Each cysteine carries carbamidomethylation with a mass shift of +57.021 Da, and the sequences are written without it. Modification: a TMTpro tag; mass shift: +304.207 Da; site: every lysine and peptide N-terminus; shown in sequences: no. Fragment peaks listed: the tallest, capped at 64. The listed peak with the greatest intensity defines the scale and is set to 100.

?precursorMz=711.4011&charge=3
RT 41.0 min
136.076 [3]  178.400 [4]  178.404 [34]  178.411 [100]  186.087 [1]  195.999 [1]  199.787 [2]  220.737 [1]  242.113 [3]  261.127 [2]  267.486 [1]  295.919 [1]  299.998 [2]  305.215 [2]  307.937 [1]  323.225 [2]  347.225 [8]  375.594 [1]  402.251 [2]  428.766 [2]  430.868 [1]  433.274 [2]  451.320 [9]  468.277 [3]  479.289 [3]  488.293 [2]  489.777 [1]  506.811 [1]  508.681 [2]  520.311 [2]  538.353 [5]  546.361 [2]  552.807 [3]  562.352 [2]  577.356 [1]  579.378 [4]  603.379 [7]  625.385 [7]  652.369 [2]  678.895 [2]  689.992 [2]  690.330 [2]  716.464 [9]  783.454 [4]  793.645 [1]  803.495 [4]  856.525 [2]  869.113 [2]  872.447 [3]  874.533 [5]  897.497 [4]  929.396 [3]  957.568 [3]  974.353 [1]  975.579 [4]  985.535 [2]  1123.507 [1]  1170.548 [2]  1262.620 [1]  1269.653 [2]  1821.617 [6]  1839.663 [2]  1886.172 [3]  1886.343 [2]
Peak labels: y(1) (451.320) | y(2) (538.353) | y(3) (625.385) | y(5) (783.454) | y(6) (897.497) | b(1) (433.274) | b(2) (546.361) | b(3) (603.379) | b(4) (716.464) | b(5) (803.495) | b(6) (874.533) | b(7) (975.579) | b(6)-H2O (856.525) | b(7)-H2O (957.568) | whole tag (305.215)
Ranking:
- QLGISATM[Oxidation]LNASSSK (99%)
Elemental formula: C78[13C]14H160N20[15N]4O30S
Share of listed intensity explained: 22%
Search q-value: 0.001
Protein's organism: Homo sapiens
Residues whose order the peaks leave open: M8-L9, A11-S12

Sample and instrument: Taxon: Homo sapiens. The enzyme used for digestion was trypsin. Spectra from Orbitrap Fusion Lumos, fragmentation method HCD.